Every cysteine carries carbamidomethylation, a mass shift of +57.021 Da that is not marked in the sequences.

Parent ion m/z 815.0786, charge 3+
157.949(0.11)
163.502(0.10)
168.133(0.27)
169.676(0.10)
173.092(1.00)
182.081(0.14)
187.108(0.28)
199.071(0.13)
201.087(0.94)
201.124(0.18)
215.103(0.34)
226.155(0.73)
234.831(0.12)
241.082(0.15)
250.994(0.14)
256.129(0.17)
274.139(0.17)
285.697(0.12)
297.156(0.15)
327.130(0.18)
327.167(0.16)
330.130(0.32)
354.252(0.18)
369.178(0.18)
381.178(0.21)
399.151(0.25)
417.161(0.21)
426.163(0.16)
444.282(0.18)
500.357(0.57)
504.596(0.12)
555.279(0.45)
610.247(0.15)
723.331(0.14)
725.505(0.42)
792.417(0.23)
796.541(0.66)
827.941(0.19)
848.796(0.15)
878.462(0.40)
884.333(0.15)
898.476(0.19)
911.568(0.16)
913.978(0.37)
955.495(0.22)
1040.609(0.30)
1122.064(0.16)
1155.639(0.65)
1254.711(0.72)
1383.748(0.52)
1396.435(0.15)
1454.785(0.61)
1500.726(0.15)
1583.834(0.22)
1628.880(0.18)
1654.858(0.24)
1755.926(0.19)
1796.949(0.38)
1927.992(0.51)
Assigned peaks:
- 500.357: y4
- 725.505: y6 +PK
- 796.541: y7 +A
- 911.568: y8 +D
- 1040.609: y9 +E
- 1155.639: y10 +D
- 1254.711: y11 +V
- 1383.748: y12 +E
- 1454.785: y13 +A
- 1583.834: y14 +E
- 792.417: y14++
- 1654.858: y15 +A
- 827.941: y15++
- 1755.926: y16 +T
- 878.462: y16++
- 913.978: y17++ +A
- 1927.992: y18 +T
- 1122.064: y21++ +ESV
- 201.087: b2 +AE
- 330.130: b3 +E
- 417.161: b4 +S
- 955.495: y18-H2O++
- 399.151: b4-H2O
- 173.092: a2
- 187.108: SV internal
- 201.124: VT internal
- 215.103: VD internal
- 226.155: PK internal
- 256.129: TAT-H2O internal
- 274.139: TAT internal
- 354.252: KPK internal
Likeliest peptide: AEESVTATAEAEVDEDAPKPKKK, confident
PTMs: none; Matched intensity: 72%; Bonds covered: 17 of 22; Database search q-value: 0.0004; Residues whose order the peaks leave open: A1-E2, P18-K19, P20-K23

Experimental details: Source species: Caenorhabditis elegans. Sample conditions: strain: syp-4::ha(ie29); gfp::cosa-1(meIs8); genotype: HA-tagged SYP-4, GFP-tagged COSA-1; material: meiotic nuclei from germline; time: young adult (48 hours after L1); medium: peptone-enriched nematode growth medium with E. coli OP50; treatment: bait: anti-HA antibody (SYP-4::HA); extract: anti-HA immunoprecipitation, in-gel digestion. The protease used was chymotrypsin.